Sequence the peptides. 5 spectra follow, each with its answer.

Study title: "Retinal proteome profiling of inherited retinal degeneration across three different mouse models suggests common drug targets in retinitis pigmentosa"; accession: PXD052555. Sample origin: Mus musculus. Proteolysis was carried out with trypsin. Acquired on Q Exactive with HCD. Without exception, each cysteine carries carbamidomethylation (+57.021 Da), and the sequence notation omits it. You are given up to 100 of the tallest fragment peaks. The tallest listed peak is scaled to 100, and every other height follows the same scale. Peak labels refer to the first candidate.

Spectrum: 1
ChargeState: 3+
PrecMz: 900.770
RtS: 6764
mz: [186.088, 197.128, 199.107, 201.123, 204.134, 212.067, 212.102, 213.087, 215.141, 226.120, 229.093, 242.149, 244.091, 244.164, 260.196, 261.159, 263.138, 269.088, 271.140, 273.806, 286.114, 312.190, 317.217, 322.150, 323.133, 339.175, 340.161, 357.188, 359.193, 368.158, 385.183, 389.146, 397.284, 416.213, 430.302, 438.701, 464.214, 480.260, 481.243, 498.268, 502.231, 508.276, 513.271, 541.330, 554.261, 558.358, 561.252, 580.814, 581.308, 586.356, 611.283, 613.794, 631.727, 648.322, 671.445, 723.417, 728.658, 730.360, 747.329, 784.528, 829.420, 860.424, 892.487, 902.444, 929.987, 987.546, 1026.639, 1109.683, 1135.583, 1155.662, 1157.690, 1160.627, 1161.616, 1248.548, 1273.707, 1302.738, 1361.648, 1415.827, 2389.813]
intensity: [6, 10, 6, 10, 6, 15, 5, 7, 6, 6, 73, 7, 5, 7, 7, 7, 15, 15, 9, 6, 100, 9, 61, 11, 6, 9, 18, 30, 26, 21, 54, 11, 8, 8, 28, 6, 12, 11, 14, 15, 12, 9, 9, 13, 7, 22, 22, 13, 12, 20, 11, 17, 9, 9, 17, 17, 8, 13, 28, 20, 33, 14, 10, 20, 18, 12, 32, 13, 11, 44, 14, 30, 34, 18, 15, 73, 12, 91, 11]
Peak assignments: 829.420 = b7 | 747.329 = y6 | 359.193 = y3 | 561.252 = y5 | 1248.548 = y10 | 613.794 = b11^2+ | 860.424 = y7 | 730.360 = b6 | 1361.648 = y11 | 197.128 = b2-CH4SO
Sequences that fit:
1) IM(ox)RPTDVPDQGLLCDLLWSDPDK (confidence 90%)
Intensity explained: 13%

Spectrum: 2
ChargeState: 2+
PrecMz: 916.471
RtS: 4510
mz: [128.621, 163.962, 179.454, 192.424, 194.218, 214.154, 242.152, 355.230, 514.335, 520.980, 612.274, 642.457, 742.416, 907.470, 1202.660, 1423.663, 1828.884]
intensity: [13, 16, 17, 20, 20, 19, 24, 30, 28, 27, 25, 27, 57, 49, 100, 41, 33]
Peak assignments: 1202.660 = y10 | 742.416 = y6 | 907.470 = prec-H2O^2+ | 355.230 = b3 | 612.274 = b5-H2O | 242.152 = b2 | 214.154 = a2
Sequences that fit:
1) QLICDPSYIPDRVQK (confidence 90%)
Intensity explained: 56%

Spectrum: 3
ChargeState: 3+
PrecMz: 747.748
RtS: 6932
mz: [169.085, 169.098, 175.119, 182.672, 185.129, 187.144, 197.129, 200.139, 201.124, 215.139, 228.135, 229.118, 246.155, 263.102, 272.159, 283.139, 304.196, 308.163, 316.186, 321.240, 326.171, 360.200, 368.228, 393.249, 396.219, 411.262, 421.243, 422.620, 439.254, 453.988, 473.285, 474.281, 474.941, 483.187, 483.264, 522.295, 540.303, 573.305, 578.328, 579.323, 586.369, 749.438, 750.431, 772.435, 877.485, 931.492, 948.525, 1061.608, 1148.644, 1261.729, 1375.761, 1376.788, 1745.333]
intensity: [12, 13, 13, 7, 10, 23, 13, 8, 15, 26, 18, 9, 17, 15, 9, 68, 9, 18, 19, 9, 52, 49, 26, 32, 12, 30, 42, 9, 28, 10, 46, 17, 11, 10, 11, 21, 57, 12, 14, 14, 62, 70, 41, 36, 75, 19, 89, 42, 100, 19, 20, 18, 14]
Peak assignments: 1148.644 = y10 | 948.525 = y8 | 877.485 = y7 | 749.438 = y6 | 283.139 = internal PAN | 586.369 = y5 | 540.303 = b5 | 326.171 = b3 | 360.200 = y3 | 473.285 = y4 | 1061.608 = y9 | 421.243 = b4-H2O | 772.435 = y14^2+ | 411.262 = a4 | 439.254 = b4 | 215.139 = internal IT | 187.144 = internal IT-CO | 522.295 = b5-H2O | 1375.761 = y12 | 1261.729 = y11 | 931.492 = y8-NH3 | 316.186 = internal TIT | 228.135 = internal NI | 308.163 = b3-H2O | 246.155 = y2 | 201.124 = internal IS | 579.323 = b6-H2O | 169.098 = internal PA | 175.119 = y1 | 197.129 = a2 | 185.129 = internal LA | 272.159 = internal ITG | 200.139 = internal NI-CO
Sequences that fit:
1) (pyro)-QITITGTPANISLAQYLINAR (confidence 99%)
Intensity explained: 79%

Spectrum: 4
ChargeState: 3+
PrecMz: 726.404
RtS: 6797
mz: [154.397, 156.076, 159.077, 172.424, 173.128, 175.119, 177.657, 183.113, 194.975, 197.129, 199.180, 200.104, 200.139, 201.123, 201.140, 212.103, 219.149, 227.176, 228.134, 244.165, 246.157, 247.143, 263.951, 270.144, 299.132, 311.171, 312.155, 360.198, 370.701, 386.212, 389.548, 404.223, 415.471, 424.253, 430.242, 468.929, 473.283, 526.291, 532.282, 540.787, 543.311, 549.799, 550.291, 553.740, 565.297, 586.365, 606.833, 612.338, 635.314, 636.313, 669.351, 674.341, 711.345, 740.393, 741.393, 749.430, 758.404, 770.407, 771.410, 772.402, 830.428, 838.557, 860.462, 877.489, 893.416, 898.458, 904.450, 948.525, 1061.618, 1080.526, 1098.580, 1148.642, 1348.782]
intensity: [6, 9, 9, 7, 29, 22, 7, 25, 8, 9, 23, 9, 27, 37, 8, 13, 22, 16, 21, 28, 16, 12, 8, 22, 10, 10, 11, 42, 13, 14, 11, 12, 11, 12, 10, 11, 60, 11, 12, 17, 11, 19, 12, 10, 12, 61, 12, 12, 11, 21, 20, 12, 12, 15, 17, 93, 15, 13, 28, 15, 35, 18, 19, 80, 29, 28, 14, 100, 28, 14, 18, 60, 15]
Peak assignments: 948.525 = y8 | 749.430 = y6 | 877.489 = y7 | 586.365 = y5 | 473.283 = y4 | 1148.642 = y10 | 360.198 = y3 | 201.123 = internal VT | 173.128 = internal VT-CO | 898.458 = b10-H2O | 1061.618 = y9 | 200.139 = a2 | 183.113 = internal VT-H2O | 199.180 = internal LI-CO | 175.119 = y1 | 228.134 = b2 | 669.351 = b7-H2O | 860.462 = y7-NH3 | 1098.580 = b12-H2O | 227.176 = internal LI | 246.157 = y2 | 758.404 = b8 | 740.393 = b8-H2O | 424.253 = b4-H2O | 543.311 = b5 | 526.291 = b5-NH3 | 312.155 = b3-NH3 | 311.171 = b3-H2O | 200.104 = internal AQ | 159.077 = internal TG
Sequences that fit:
1) QVTITGSAASISLAQYLINAR (confidence 99%)
Intensity explained: 60%

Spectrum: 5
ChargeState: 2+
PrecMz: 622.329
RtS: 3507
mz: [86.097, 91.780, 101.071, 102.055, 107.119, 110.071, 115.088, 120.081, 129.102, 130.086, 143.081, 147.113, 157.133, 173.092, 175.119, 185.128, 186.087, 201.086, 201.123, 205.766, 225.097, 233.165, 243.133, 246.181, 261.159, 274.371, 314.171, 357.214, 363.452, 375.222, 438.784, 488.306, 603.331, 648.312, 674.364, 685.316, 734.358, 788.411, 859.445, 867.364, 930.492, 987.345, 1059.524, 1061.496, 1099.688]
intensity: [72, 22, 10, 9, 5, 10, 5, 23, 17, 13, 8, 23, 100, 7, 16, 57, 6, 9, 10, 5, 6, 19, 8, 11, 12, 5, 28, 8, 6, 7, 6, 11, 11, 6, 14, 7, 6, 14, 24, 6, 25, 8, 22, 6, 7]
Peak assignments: 157.133 = a2 | 86.097 = imm(L/I) | 185.128 = b2 | 314.171 = b3 | 930.492 = y9 | 859.445 = y8 | 147.113 = y1 | 1059.524 = y10 | 129.102 = y1-H2O | 674.364 = y6 | 788.411 = y7 | 130.086 = y1-NH3 | 488.306 = y4 | 246.181 = y2 | 603.331 = y5 | 102.055 = imm(E) | 201.086 = internal EA | 143.081 = internal AA | 243.133 = internal LE | 357.214 = y3-H2O | 173.092 = internal EA-CO | 375.222 = y3 | 186.087 = internal AN
Sequences that fit:
1) ALEAANADLEVK (confidence 90%)
2) ALEAANGELEVK (confidence 10%)
Intensity explained: 71%